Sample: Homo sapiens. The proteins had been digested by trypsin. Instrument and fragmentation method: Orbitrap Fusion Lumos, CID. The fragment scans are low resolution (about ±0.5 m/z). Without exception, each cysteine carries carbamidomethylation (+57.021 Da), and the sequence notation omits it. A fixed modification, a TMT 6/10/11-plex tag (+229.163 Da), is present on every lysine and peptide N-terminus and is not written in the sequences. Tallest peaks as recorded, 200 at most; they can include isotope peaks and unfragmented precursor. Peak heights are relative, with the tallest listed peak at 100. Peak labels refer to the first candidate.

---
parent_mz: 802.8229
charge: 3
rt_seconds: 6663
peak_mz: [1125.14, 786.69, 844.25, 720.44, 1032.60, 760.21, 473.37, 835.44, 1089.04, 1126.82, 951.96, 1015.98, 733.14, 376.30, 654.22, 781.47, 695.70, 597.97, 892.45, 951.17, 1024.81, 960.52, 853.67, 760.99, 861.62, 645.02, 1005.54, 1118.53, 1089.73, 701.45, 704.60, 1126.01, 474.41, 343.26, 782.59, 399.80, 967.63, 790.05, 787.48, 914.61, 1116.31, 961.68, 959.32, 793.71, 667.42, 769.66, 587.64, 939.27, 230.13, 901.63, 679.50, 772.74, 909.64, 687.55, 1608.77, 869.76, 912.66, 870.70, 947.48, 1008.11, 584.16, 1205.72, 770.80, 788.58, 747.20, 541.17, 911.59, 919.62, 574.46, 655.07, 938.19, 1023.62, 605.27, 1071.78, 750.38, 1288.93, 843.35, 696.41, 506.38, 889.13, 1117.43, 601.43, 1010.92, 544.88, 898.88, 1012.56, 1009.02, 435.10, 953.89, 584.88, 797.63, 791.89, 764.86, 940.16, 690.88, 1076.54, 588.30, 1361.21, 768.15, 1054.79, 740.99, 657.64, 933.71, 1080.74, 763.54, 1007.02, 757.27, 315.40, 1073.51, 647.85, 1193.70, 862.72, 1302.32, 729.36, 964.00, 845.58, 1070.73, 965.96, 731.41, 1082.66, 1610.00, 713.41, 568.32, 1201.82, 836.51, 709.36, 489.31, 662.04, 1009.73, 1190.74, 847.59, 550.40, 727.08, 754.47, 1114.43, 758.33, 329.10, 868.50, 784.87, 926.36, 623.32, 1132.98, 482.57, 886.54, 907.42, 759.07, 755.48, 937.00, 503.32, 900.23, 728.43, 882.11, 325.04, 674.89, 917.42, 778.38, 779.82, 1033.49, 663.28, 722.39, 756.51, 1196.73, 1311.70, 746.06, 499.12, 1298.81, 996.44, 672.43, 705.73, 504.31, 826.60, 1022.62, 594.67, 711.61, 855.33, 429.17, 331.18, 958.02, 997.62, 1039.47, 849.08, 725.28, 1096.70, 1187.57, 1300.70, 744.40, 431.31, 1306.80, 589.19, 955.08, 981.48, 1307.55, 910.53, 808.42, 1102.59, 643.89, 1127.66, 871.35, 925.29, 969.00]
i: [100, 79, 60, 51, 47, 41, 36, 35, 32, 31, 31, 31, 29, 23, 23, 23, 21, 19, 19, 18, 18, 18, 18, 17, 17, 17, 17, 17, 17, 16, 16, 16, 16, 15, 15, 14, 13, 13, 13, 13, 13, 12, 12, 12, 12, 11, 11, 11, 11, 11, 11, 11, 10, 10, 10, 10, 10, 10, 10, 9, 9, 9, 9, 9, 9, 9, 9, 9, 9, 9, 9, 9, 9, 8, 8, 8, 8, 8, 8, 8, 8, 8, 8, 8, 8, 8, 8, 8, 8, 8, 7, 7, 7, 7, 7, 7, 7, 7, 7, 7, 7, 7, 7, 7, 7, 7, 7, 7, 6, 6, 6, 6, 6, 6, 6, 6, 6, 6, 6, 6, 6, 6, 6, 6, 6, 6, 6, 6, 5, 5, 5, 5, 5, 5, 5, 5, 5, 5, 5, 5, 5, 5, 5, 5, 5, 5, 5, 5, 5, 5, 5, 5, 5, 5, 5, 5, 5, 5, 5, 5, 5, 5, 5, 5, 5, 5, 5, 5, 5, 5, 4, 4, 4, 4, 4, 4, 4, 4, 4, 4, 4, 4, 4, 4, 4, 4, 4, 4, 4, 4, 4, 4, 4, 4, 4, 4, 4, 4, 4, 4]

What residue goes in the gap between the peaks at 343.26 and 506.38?
It works out to 163.12, which fits tyrosine (Y) (residue mass 163.06).

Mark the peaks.
  343.26 b1
  376.30 y1
  506.38 b2
  601.43 y6^2 or y12^3
  605.27 b3
  645.02 y7^2
  701.45 y8^2
  720.44 b4
  786.69 y10^2
  835.44 b5
  836.51 b5 13C
  844.25 y11^2
  861.62 y3
  862.72 y3 13C
  892.45 b6
  901.63 y12^2
  951.17 y13^2
  951.96 b13^2
  1005.54 b7
  1015.98 b14^2
  1032.60 y14^2
  1070.73 y5-H2O
  1201.82 y6
  1205.72 b9
  1288.93 y7

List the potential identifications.
1. IYVDDGLISLQVKQK (confidence 99%)

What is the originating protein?
Pyruvate kinase PKM (PKM, P14618), residues 174 to 188.

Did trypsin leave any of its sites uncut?
Number missed: 1, directly after K13.